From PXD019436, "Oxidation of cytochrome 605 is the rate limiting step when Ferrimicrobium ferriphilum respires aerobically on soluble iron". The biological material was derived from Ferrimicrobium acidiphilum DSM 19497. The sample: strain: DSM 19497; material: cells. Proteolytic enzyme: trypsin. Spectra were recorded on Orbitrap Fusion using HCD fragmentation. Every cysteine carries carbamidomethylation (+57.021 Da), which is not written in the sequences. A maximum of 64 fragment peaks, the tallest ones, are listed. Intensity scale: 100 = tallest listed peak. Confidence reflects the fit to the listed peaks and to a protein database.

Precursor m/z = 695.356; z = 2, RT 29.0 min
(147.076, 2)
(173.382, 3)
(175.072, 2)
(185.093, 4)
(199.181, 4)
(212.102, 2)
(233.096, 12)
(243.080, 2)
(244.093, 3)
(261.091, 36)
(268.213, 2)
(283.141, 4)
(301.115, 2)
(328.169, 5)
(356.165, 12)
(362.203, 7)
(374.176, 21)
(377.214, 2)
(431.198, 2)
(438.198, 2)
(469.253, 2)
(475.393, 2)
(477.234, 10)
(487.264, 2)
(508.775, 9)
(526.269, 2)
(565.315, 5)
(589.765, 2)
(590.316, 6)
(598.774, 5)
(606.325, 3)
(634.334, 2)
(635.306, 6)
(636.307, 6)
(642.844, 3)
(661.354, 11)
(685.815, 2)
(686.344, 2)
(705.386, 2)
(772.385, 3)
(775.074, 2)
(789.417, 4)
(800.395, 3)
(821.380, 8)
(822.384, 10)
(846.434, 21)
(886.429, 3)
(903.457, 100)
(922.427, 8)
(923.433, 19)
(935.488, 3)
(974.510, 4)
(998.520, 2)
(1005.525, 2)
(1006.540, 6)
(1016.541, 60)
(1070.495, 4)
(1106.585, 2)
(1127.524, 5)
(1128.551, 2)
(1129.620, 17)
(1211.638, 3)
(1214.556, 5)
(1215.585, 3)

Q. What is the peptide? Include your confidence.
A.
  EMILGGQAIDSQK	99%

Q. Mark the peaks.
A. y9 = 903.46, y10 = 1016.54, b2 = 261.09, y8 = 846.43, b3 = 374.18, y11 = 1129.62, a2 = 233.10, b3-H2O = 356.17, y6 = 661.35, y4 = 477.23, y10++ = 508.78, y3 = 362.20, y5 = 590.32, y11++ = 565.32, y7 = 789.42, y9-NH3 = 886.43, y7-NH3 = 772.39, b8 = 800.40, y10-H2O = 998.52, b2-H2O = 243.08, b4-H2O = 469.25, b4 = 487.26, parent-H2O++ = 686.34, b5-H2O = 526.27
Likely interfering peptide: SSSGFTWEETTR, charge 2, m/z 694.31; its peaks: b2 = 175.07, y3 = 377.21, y5 = 635.31, y6 = 821.38, y7 = 922.43